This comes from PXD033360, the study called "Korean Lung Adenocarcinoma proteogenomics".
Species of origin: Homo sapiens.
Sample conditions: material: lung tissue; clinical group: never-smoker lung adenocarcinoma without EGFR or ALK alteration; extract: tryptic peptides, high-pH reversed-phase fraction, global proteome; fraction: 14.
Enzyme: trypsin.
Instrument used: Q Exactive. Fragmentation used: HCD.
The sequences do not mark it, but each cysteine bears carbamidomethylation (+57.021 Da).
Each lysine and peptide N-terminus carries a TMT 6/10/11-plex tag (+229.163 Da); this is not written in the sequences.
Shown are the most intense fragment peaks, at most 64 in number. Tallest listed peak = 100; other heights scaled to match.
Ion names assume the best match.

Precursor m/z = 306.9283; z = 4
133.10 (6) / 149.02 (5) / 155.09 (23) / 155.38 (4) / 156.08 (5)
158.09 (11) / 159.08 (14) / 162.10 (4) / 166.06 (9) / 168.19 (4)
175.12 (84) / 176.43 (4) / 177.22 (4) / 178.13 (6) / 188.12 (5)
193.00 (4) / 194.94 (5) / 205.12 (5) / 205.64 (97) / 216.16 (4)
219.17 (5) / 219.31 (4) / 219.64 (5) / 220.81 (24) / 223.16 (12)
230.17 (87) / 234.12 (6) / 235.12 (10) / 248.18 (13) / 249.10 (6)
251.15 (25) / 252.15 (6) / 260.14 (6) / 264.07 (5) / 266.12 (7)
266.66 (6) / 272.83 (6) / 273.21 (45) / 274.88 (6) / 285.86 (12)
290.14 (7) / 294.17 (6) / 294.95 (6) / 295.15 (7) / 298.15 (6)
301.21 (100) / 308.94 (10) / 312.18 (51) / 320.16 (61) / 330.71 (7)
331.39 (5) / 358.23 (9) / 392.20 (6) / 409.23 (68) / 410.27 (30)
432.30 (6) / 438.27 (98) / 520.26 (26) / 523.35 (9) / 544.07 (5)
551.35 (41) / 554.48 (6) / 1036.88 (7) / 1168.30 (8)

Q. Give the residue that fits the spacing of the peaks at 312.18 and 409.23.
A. The residue matching the gap of 97.05 is proline (P), residue mass 97.05.

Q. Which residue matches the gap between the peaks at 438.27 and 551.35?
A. For a gap of 113.08, the match is leucine or isoleucine (L/I), with residue mass 113.08.

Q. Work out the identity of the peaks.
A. y1 +R (175.12) | y2 +H (312.18) | y3 +P (409.23) | y3^2 (205.12) | b1 +A (301.21) | b2 +H (438.27) | b2^2 (219.64) | b3 +L (551.35) | b5^3 +HQ (272.83) | y1-NH3 (158.09) | y2-H2O (294.17) | y2-NH3 (295.15) | y3-NH3 (392.20) | y4-NH3 (520.26) | a1 (273.21) | a2 (410.27) | a3 (523.35) | internal HL-CO (223.16) | internal PH (235.12) | internal HL (251.15) | internal HQ (266.12) | cleaved tag (230.17)

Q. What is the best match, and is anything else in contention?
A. AHLHQPHR (99%)